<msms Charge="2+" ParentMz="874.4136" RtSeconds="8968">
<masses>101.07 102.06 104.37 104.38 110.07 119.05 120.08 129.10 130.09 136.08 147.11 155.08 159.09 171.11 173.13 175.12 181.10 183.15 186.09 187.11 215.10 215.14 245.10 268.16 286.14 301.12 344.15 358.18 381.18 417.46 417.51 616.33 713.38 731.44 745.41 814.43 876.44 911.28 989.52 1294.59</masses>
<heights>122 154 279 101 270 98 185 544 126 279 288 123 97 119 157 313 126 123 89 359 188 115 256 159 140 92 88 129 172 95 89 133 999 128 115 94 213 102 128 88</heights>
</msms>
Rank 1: DVADNPM[Oxidation]IYPPADVSK
Probability: 0.90
Calculated mass: 1746.8135 Da; Mass error: -0.5 ppm; Intensity explained: 51%; Cleavages seen: 7 of 15; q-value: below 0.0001; Source protein: Putrescine-binding periplasmic protein (L490_3270, A0ABR4RJ87); Protein positions: 343-358; Taxon: Bordetella bronchiseptica
Matched peaks: 713.38 (y7), 129.10 (y1-H2O), 187.11 (a2), 147.11 (y1), 136.08 (immonium Y), 876.44 (y8), 215.10 (b2), 381.18 (int(PPAD)), 286.14 (b3), 616.33 (y6), 358.18 (int(PM[Oxidation]I)), 989.52 (y9), 130.09 (y1-NH3), 301.12 (int(ADN))

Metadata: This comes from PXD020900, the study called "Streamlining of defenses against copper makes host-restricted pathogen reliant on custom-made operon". The material is from Bordetella bronchiseptica. Protein cleavage by trypsin. Mass spectrometer used: Q Exactive.